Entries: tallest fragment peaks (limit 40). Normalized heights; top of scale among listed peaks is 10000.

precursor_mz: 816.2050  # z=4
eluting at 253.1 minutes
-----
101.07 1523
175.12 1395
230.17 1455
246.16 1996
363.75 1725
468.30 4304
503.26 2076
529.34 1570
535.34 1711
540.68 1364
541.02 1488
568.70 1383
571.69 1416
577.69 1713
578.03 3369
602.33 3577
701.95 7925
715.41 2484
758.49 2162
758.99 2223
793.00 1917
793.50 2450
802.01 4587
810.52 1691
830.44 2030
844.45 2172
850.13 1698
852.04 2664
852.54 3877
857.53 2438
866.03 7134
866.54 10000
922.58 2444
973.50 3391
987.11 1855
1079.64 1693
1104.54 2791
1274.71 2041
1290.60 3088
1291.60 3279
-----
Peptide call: not identified
Precursor neutral mass: 3260.791 Da

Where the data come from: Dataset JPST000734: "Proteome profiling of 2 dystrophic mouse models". The origin of the sample is Mus musculus. Sample conditions: strain: C57BL/6 background; material: tibialis anterior muscle; health: mixed: healthy and Duchenne muscular dystrophy models; time: 16 weeks of age; multiplexed genotypes: wild type, mdx, mdx52 (3 mice each). Proteolytic enzyme: trypsin. Precursors were fragmented using HCD; instrument: Q Exactive.